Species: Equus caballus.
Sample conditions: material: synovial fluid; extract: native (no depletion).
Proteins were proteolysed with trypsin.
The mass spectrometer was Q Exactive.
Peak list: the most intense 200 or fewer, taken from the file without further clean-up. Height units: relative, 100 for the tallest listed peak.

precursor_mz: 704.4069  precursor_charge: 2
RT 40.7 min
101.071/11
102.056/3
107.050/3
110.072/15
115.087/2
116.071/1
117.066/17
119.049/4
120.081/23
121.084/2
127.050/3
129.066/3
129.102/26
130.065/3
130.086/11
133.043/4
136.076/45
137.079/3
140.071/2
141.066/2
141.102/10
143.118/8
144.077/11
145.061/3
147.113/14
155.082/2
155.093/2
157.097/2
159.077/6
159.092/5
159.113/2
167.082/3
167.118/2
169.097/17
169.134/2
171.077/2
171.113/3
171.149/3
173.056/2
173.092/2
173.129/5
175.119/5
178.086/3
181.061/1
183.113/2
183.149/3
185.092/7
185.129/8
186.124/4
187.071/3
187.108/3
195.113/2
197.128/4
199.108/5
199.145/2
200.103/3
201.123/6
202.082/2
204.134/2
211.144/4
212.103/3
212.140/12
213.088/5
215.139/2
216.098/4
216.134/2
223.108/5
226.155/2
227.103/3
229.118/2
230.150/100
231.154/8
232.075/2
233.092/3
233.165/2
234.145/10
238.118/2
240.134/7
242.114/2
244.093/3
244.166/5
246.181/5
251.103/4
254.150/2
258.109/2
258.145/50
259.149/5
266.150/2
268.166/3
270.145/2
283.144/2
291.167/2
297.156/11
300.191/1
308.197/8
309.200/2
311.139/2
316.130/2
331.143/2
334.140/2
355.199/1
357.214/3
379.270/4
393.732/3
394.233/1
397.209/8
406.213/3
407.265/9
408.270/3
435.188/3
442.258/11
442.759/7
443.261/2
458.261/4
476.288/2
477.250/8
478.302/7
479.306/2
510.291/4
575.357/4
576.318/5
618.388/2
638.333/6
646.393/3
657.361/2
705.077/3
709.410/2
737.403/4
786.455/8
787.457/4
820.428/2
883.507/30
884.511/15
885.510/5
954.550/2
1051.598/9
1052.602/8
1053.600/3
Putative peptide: [+57.0215]-SIVPAPPLVAC[+57.0215]VK (probable, 85%); anything else (unlikely, 15%)
Molecular formula: C64H110N16O17S; Calculated monoisotopic mass: 1406.7956 Da; Mass error: +2.6 ppm; Order not fixed by the main ion series: P7-L8
Annotation:
  147.113 y(1)
  246.181 y(2)
  406.213 y(3)
  477.250 y(4)
  576.318 y(5)
  786.455 y(7)
  393.732 y(7)(2+)
  883.507 y(8)
  442.258 y(8)(2+)
  954.550 y(9)
  1051.598 y(10)
  145.061 b(1)
  258.145 b(2)
  357.214 b(3)
  129.102 y(1)-18
  130.086 y(1)-17
  240.134 b(2)-18
  117.066 a(1)
  230.150 a(2)
  266.150 internal-PAP
  268.166 internal-VPA
  308.197 internal-PPL
  331.143 internal-VAC[+57.0215]
  407.265 internal-PPLV
  476.288 internal-PAPPL
  478.302 internal-PPLVA
  575.357 internal-PAPPLV
  638.333 internal-PPLVAC[+57.0215]
  133.043 imm C(cam)
  231.154 a(2) 13C
  259.149 b(2) 13C
  309.200 internal-PPL 13C
  394.233 y(7)(2+) 13C
  408.270 internal-PPLV 13C
  442.759 y(8)(2+) 13C
  443.261 y(8)(2+) 13C2
  479.306 internal-PPLVA 13C
  787.457 y(7) 13C
  884.511 y(8) 13C
  885.510 y(8) 13C2
  1052.602 y(10) 13C
  1053.600 y(10) 13C2